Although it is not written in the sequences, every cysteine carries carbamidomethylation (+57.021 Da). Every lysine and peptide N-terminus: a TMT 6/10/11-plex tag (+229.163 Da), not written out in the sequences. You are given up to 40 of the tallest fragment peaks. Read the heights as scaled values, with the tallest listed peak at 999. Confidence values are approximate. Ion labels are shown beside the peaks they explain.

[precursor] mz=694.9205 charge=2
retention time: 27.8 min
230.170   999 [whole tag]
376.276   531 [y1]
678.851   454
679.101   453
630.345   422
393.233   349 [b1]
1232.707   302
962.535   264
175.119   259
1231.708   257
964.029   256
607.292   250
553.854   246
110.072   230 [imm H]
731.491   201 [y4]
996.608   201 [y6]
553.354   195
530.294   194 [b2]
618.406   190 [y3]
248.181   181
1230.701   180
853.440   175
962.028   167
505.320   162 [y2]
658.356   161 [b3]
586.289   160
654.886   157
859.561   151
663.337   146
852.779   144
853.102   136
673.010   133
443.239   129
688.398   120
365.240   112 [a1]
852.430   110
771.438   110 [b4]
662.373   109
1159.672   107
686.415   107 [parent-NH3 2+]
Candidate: YHQLLEK
Confidence: confident
Chemical formula: C59[13C]8H107N13[15N]2O16 | Theoretical neutral mass: 1387.8229 Da | Matched intensity: 39% | Bonds covered: 6 of 6 | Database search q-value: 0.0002 | Source protein: Methionine--tRNA ligase, cytoplasmic (Mars1, D3Z941) | Precursor neutral mass: 1387.826 Da | Order taken from the database: none

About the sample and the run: Source species: Rattus norvegicus. Sample details: material: adenohypophysis; multiplexed conditions: negative control and GnRH (gonadorelin) treated. Protease used: trypsin. Precursors were fragmented using HCD; instrument: Q Exactive HF.